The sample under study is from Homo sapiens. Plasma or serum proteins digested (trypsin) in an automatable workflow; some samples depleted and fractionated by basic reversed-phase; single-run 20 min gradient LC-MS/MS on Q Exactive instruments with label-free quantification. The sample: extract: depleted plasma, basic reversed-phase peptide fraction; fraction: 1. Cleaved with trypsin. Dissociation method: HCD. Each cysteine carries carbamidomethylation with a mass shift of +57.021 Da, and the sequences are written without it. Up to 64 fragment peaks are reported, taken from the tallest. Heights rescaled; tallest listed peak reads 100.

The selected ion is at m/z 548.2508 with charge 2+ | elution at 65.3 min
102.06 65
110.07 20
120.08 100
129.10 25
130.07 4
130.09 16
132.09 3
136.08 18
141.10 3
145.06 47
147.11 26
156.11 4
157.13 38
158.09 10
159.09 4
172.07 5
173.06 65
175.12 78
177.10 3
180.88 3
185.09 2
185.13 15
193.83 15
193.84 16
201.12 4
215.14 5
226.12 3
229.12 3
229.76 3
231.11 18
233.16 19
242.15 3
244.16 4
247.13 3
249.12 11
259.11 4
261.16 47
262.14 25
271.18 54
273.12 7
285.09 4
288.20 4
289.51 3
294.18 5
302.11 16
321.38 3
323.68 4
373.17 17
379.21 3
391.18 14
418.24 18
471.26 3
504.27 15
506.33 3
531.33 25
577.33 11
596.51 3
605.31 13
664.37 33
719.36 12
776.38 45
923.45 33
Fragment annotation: 147.11 = y1; 262.14 = y2; 391.18 = y3; 504.27 = y4; 605.31 = y5; 719.36 = y6; 776.38 = y7; 923.45 = y8; 173.06 = b1; 129.10 = y1-18; 130.09 = y1-17; 373.17 = y3-18; 302.11 = b2-18; 145.06 = a1; 172.07 = int. GN; 215.14 = int. TL; 273.12 = int. GNT; 102.06 = immonium E; 120.08 = immonium F
Candidate: [Carbamyl]-EFGNTLEDK
Match probability: 99%
Modifications: carbamylation on the N-terminus
Monoisotopic mass: 1094.4880 Da
Explained intensity: 51%
Organism: Homo sapiens
Neutral mass: 1094.487 Da
Order not fixed by the main ion series: none